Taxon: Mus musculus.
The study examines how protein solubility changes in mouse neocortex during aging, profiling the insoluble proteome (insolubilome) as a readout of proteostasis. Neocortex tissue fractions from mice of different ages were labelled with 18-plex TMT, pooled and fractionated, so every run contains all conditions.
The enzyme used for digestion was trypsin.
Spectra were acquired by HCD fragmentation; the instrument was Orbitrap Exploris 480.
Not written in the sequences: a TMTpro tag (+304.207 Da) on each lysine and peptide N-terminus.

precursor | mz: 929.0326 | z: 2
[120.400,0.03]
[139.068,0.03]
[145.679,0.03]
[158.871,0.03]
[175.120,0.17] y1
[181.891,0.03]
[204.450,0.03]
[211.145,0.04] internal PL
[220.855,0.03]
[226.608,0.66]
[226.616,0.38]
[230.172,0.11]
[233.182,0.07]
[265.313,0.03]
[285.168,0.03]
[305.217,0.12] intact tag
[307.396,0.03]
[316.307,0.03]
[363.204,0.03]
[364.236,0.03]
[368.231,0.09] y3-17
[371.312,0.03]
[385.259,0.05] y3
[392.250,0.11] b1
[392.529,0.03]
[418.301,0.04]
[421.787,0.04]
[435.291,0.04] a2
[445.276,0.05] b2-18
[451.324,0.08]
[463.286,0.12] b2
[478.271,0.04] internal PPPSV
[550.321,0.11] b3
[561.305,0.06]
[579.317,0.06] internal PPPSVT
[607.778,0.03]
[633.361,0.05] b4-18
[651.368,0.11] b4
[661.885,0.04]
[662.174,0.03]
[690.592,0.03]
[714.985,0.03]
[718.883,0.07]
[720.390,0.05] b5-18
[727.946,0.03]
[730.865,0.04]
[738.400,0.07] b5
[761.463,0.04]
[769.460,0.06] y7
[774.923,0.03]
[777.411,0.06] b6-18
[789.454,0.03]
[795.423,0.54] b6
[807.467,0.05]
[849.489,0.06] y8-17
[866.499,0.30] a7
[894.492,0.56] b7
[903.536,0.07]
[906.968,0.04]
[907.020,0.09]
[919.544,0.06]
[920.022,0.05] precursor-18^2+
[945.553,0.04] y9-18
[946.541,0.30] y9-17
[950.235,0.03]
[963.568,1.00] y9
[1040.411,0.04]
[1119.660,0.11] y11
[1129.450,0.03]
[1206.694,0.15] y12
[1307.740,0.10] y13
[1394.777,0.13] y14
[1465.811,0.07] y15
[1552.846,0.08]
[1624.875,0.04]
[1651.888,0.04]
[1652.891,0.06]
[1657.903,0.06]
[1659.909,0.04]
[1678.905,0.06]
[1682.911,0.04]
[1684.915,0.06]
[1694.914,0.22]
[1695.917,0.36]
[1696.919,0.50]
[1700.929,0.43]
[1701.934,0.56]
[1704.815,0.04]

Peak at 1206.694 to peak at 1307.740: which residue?
Spacing 101.046 -> threonine (T), residue mass 101.048.

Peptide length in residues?
Peptide length = 16 residues.

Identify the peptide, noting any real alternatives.
SASTSGVPPPSVTPLR (prob. 99%)

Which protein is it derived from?
Neuronal tyrosine-phosphorylated phosphoinositide-3-kinase adapter 2 (Nyap2, Q8BM65), residues 649 to 664.

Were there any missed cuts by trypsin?
Missed cleavages: none.

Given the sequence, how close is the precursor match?
Calc. m/z 929.0237, error +9.6 ppm.

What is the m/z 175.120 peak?
Peak at m/z 175.120, assigned y1: the last residue (R), charge 1+.